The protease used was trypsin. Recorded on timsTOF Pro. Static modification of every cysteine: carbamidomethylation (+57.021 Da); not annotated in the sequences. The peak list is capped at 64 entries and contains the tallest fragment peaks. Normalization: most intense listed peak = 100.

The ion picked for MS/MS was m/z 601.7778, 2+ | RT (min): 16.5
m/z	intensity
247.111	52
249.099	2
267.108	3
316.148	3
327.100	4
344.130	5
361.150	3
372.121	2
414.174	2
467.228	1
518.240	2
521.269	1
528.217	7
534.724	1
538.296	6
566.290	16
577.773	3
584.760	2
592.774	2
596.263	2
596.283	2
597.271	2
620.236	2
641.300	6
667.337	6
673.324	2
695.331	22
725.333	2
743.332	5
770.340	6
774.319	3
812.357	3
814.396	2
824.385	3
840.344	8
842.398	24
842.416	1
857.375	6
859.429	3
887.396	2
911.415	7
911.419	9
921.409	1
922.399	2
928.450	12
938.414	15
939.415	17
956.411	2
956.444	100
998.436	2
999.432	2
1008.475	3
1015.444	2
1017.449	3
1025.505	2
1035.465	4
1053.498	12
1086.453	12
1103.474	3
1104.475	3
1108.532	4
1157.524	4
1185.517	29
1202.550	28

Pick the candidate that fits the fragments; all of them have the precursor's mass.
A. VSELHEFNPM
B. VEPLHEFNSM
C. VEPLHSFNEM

Option A. Series b and y, matched ions: 11 for A, 2 for B and 2 for C.

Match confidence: 99%
Matched peaks:
- 247.111: y(2)
- 361.150: y(3)
- 774.319: y(6)
- 887.396: y(7)
- 1103.474: y(9)
- 316.148: b(3)
- 566.290: b(5)
- 695.331: b(6)
- 842.398: b(7)
- 956.444: b(8)
- 1053.498: b(9)
- 344.130: y(3)-NH3
- 620.236: y(5)-NH3
- 998.436: y(8)-H2O
- 1086.453: y(9)-NH3
- 824.385: b(7)-H2O
- 939.415: b(8)-NH3
- 518.240: b(9)-H2O 2+
- 538.296: a(5)
- 667.337: a(6)
- 928.450: a(8)
- 592.774: precursor-H2O 2+
- 1202.550: precursor
- 249.099: HE-H2O internal
- 267.108: HE internal
- 414.174: HEF internal
- 528.217: HEFN internal
- 999.432: y(8)-H2O iso1
- 1104.475: y(9) iso1